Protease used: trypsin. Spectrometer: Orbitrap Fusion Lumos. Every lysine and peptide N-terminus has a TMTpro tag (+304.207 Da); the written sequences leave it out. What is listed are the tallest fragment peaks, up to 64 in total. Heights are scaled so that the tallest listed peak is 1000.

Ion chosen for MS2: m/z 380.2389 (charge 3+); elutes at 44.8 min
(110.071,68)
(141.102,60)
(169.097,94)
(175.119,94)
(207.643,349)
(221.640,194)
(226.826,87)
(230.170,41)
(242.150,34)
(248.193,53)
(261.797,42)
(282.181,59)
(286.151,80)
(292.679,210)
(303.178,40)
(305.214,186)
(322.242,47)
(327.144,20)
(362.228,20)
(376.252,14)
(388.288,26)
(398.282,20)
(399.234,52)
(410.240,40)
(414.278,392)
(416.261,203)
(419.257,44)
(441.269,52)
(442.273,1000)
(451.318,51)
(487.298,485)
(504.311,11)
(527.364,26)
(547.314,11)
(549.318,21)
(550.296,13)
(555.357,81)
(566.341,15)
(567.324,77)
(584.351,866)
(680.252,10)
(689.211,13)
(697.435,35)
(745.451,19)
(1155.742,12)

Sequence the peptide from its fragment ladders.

Precursor at m/z 380.2389 and 3+, hence neutral mass 1137.695 Da.

y series from the C-terminal end, starting value H2O + H+ (19.018):
y1 175.119: +156.101 = R
y2 303.178: +128.059 = Q
y3 416.261: +113.083 = L/I
y4 487.298: +71.037 = A
y5 584.351: +97.053 = P
y6 697.435: +113.084 = L/I
Step from the last y ion to MH+: 441.27 = H with the terminal +304.21

b ions, from the N-terminus, starting at a proton (1.007):
b1 442.273: +441.266 = H with the terminal +304.21
b2 555.357: +113.084 = L/I

The spectrum is assigned to HLPALQR, calculated mass 1137.694 Da. The masses do not tell L from I, so that choice is not read from the ladders.

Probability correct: 0.99
Assigned peaks: y1 +R 175.119; y2 +Q 303.178; y3 +L 416.261; y4 +A 487.298; y5 +P 584.351; y5 2+ 292.679; y6 +L 697.435; b1 +H 442.273; b1 2+ 221.640; b2 +L 555.357; b4 2+ +PA 362.228; y2-NH3 286.151; y3-NH3 399.234; y5-NH3 567.324; a1 414.278; a2 527.364; int. PA-CO 141.102; int. PA 169.097; int. LQ 242.150; int. LPA 282.181; int. PALQ 410.240; immonium H 110.071; whole tag 305.214